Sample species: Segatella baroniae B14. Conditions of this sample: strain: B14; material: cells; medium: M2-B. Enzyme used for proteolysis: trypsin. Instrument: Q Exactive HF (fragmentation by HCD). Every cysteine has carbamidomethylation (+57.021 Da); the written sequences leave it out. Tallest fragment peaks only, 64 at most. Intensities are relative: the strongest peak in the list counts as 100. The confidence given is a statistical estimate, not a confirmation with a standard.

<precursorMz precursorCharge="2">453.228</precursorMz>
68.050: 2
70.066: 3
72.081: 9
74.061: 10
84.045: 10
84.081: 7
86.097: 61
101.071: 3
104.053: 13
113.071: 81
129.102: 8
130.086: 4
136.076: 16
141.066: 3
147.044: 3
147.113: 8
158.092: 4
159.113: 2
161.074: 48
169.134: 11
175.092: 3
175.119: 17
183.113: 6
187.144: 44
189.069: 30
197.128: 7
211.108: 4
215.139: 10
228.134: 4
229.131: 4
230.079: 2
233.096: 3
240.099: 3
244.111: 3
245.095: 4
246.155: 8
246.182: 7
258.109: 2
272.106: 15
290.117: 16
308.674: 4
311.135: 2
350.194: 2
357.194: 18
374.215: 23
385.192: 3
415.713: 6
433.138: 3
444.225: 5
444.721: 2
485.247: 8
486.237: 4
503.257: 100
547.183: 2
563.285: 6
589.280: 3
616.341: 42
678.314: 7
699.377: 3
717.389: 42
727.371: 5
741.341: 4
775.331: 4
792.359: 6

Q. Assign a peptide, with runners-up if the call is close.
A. GMTIEQAR - firm, 99%

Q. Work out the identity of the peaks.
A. 74.061 (immonium T) | 84.045 (immonium E-H2O) | 86.097 (immonium L/I) | 101.071 (immonium Q) | 104.053 (immonium M) | 158.092 (y1-NH3) | 161.074 (a2) | 175.119 (y1) | 187.144 (TI-CO internal) | 189.069 (b2) | 197.128 (TI-H2O internal) | 215.139 (TI internal) | 229.131 (y2-NH3) | 233.096 (MT internal) | 240.099 (EQ-H2O internal) | 246.155 (y2) | 258.109 (EQ internal) | 272.106 (b3-H2O) | 290.117 (b3) | 308.674 (y5^2+) | 350.194 (y6-H2O^2+) | 374.215 (y3) | 385.192 (b4-H2O) | 415.713 (y7-H2O^2+) | 444.225 (p-H2O^2+) | 485.247 (y4-H2O) | 503.257 (y4) | 616.341 (y5) | 699.377 (y6-H2O) | 717.389 (y6)